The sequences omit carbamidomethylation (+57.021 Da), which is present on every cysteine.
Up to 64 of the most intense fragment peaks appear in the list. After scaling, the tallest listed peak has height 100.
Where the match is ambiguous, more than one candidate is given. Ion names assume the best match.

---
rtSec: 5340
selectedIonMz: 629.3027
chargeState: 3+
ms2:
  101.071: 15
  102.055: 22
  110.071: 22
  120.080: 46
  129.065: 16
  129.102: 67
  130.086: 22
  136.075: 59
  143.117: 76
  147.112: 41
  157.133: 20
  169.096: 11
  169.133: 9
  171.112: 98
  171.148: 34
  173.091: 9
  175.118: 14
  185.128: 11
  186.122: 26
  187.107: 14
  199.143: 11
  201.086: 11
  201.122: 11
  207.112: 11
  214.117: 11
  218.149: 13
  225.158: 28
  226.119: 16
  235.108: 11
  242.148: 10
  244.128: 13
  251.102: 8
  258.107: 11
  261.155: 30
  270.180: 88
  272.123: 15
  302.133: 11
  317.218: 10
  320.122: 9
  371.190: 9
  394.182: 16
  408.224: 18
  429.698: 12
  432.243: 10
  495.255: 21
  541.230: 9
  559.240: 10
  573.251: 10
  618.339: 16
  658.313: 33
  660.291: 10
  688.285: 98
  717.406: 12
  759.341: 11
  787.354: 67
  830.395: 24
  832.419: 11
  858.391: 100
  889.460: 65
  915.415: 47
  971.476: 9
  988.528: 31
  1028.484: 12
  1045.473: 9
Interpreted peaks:
147.112	y1 +K
261.155	y2 +N
408.224	y3 +F
495.255	y4 +S
658.313	y5 +Y
915.415	y8 +GAE
559.240	b5
688.285	b6 +E
787.354	b7 +V
394.182	b7²⁺
858.391	b8 +A
429.698	b8²⁺
971.476	b9 +L
129.102	y1-H2O
130.086	y1-NH3
244.128	y2-NH3
541.230	b5-H2O
660.291	a6
830.395	a8
101.071	int GA-CO
129.065	int GA
143.117	int VA-CO
157.133	int AL-CO
171.112	int VA
173.091	int AT
185.128	int AL
201.086	int AE
207.112	int SF-CO
235.108	int SF
242.148	int ALG
251.102	int YS
258.107	int GAE
302.133	int ATE
371.190	int LGAE
102.055	imm(E)
120.080	imm(F)
136.075	imm(Y)
Proposed peptides:
- DRDATEVALGAEYSFNK | 0.98
Modifications: none | Elemental formula: C81H124N22O30 | Calculated mass: 1884.8854 Da | Error: +0.5 ppm

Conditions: Proteolysis: trypsin. How were the spectra acquired? On Q Exactive, using HCD.